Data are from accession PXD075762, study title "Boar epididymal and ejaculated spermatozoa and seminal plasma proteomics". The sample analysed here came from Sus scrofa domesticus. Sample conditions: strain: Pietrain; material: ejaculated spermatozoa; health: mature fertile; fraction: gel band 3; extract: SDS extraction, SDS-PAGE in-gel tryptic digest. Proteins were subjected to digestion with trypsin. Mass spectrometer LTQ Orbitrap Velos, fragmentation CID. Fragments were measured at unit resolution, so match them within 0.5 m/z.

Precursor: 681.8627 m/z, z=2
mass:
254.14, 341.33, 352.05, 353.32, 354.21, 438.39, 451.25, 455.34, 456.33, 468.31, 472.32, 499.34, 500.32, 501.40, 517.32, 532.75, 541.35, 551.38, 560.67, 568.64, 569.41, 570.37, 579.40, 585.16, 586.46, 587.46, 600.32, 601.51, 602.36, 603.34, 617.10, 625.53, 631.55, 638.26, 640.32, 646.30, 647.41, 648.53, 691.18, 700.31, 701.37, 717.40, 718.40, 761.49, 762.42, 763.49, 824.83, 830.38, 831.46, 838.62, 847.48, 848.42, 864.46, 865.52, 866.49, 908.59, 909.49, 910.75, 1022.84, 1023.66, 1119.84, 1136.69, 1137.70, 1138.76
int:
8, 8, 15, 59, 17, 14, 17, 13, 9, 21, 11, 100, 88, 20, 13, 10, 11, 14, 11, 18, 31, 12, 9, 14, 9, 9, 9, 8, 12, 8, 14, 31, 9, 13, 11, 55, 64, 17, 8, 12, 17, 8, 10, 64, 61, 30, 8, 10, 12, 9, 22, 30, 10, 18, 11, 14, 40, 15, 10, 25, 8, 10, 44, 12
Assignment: ILNNFDFPVQR [99%]
Formula: C63H95N17O17; Error: +1.2 ppm; Matched intensity: 28%; Cleavages seen: 7 of 10; Neutral mass: 1361.711 Da; Residues the ladder does not order: P8-R11
What each peak is:
* 341.33 = b3
* 438.39 = b4-17
* 455.34 = b4
* 499.34 = y4
* 602.36 = b5
* 625.53 = y10^2
* 646.30 = y5
* 700.31 = b6-17
* 717.40 = b6
* 761.49 = y6
* 847.48 = b7-17
* 864.46 = b7
* 908.59 = y7
* 1136.69 = y9